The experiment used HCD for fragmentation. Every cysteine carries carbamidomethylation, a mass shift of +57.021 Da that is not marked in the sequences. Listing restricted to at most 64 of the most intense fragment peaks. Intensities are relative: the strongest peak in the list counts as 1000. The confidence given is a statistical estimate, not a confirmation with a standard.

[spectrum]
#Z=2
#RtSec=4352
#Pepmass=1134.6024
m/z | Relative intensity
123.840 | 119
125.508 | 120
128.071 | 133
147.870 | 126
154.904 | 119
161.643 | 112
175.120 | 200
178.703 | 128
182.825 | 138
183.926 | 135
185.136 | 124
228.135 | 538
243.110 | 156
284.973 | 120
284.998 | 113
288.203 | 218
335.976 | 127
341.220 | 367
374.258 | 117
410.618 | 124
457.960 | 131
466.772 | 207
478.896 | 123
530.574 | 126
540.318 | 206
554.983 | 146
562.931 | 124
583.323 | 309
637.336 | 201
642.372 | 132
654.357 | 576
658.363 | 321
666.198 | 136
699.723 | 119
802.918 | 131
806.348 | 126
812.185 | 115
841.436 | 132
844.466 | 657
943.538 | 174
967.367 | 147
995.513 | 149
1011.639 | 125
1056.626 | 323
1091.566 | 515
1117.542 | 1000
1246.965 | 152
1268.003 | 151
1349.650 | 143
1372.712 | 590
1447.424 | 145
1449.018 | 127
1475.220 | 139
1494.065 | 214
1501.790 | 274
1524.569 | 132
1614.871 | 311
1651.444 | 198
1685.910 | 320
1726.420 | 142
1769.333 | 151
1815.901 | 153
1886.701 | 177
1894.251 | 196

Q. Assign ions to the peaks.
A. 175.120 -> y1, 288.203 -> y2, 658.363 -> y5, 844.466 -> y7, 943.538 -> y8, 1056.626 -> y9, 1372.712 -> y12, 1501.790 -> y13, 1614.871 -> y14, 1685.910 -> y15, 228.135 -> b2, 341.220 -> b3, 583.323 -> b5, 654.357 -> b6, 637.336 -> b6-NH3

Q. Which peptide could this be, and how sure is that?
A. [Carbamyl]-ALLNQALESNDLVSVQNQLR
Chance of being right: 0.99

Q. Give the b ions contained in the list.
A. b2, b3, b5 and b6.

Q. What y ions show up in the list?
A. y1, y2, y5, y7, y8, y9, y12, y13, y14 and y15.

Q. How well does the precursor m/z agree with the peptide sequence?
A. Calculated m/z 1134.6008 implies an error of +1.4 ppm.

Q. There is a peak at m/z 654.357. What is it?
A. For m/z 654.357, the assignment is b6: the first 6 residues (ALLNQA), charge 1+.